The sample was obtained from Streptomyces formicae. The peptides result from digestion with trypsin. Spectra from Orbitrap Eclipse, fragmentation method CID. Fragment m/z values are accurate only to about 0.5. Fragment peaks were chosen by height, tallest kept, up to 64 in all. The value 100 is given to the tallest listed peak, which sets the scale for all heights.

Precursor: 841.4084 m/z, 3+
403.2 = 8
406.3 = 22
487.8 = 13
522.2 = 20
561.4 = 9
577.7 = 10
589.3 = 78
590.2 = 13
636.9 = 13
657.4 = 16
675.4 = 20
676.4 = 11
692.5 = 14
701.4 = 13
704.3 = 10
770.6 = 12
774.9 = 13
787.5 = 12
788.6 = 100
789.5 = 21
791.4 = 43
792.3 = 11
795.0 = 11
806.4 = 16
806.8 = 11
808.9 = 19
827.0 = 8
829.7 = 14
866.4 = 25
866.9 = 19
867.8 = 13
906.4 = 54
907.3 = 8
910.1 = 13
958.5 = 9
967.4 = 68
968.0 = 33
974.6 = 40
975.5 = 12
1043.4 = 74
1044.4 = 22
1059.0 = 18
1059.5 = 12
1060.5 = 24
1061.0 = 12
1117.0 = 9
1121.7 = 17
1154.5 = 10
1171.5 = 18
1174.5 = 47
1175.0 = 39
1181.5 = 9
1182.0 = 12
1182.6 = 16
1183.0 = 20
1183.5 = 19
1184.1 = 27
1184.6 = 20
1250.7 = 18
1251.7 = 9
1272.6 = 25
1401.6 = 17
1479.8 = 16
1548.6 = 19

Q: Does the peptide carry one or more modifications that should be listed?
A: Yes. To report: a TMTpro tag on the N-terminus.

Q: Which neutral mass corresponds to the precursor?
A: By the relation M = (m/z − 1.00728) × 3, M is 2521.203 Da.

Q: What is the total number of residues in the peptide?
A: 19 residues long.

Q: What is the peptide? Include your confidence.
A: [TMTpro]-TPATIWFETQHDSDGELDR
How sure: very strong, 99%
Other candidates: none found

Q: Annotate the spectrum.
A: [(403.2, "y3"), (406.3, "b1"), (522.2, "y9++"), (589.3, "y5"), (590.2, "y5 M+1"), (636.9, "y11++"), (657.4, "b4-H2O"), (675.4, "b4"), (701.4, "y12++"), (704.3, "y6"), (770.6, "b5-H2O"), (774.9, "y13++"), (788.6, "b5"), (789.5, "b5 M+1"), (791.4, "y7"), (792.3, "y7 M+1"), (808.9, "b11++"), (866.4, "b12++"), (906.4, "y8"), (907.3, "y8 M+1"), (910.1, "b13++"), (958.5, "b14-H2O++"), (967.4, "b14++"), (974.6, "b6"), (975.5, "b6 M+1"), (1043.4, "y9"), (1044.4, "y9 M+1"), (1059.0, "y18++"), (1060.5, "b16++"), (1117.0, "b17++"), (1121.7, "b7"), (1154.5, "y10-NH3"), (1171.5, "y10"), (1174.5, "b18++"), (1250.7, "b8"), (1251.7, "b8 M+1"), (1272.6, "y11"), (1401.6, "y12"), (1479.8, "b10"), (1548.6, "y13")]